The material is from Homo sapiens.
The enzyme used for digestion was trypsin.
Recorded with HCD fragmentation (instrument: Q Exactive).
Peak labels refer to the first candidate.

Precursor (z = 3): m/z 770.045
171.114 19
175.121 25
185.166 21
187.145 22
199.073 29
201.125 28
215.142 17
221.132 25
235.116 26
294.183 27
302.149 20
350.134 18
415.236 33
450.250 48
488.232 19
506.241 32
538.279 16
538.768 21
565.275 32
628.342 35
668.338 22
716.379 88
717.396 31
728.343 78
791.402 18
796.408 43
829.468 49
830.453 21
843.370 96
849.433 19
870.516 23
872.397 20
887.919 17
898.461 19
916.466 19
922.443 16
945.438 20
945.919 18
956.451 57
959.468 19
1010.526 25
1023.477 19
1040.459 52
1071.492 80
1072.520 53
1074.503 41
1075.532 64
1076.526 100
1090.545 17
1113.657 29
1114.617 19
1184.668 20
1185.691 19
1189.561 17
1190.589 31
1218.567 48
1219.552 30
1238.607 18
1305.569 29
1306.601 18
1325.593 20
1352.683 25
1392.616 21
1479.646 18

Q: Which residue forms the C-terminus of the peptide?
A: That is arginine (R).

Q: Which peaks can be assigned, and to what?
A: 175.121 y(1), 201.125 int. LS, 235.116 b(2), 302.149 b(6) 2+, 415.236 b(8) 2+, 450.250 y(3), 488.232 b(5)-H2O, 506.241 b(5), 565.275 y(4), 716.379 b(7), 728.343 y(5), 829.468 b(8), 843.370 y(6), 945.438 y(16) 2+, 956.451 y(7), 1071.492 y(8), 1090.545 b(11), 1218.567 y(9), 1305.569 y(10), 1352.683 b(13), 1392.616 y(11), 1479.646 y(12)

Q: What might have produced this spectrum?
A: HPSPSPLLSSSFDLDYDFQR
Probability: 0.99

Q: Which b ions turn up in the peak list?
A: b2, b5, b6, b7, b8, b11 and b13.